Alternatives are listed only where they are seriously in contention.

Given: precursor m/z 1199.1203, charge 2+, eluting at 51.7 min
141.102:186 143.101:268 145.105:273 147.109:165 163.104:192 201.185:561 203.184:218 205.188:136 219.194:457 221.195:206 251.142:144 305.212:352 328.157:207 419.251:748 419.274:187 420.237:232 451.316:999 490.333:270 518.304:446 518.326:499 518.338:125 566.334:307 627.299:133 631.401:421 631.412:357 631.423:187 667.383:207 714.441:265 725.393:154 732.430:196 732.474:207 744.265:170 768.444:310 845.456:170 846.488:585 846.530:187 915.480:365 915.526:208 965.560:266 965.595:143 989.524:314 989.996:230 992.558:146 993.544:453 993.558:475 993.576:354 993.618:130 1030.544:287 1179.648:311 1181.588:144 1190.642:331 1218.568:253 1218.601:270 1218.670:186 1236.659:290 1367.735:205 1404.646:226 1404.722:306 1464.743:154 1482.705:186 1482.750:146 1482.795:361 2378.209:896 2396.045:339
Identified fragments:
451.316,y1+ +K[iTRAQ8plex]
566.334,y2+ +D
667.383,y3+ +T
768.444,y4+ +T
915.526,y5+ +F
1030.544,y6+ +D
1218.601,y8+ +GM
1404.646,y9+ +W
989.996,y14++
419.251,b1+ +[iTRAQ8plex]-N
518.326,b2+ +V
631.412,b3+ +L
732.474,b4+ +T
846.488,b5+ +N
993.576,b6+ +F
1179.648,b7+ +W
1236.659,b8+ +G
1367.735,b9+ +M
1482.750,b10+ +D
714.441,b4-H2O+
1218.670,b8-H2O+
1464.743,b10-H2O+
490.333,a2+
1190.642,p-NH3++
305.212,tag ion
Sequence: [iTRAQ8plex]-NVLTNFWGMDFTTDK[iTRAQ8plex], probability 0.99
Modifications: an iTRAQ 8-plex tag on the N-terminus and an iTRAQ 8-plex tag on K15 | Formula: C95[13C]14H165N25[15N]2O31S | Monoisotopic mass: 2396.2296 Da | Precursor error: -1.5 ppm | Explained intensity: 44% | Bonds covered: 14 of 14 | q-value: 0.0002 | Residues whose order the peaks leave open: none

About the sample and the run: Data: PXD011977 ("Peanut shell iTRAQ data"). The sample was obtained from Arachis hypogaea. Sample details: run type: fraction series; material: shell; extract: high-pH reversed-phase peptide fraction; itraq channels: mixed treatment conditions. The enzyme used for digestion was trypsin. Instrument used: TripleTOF 5600.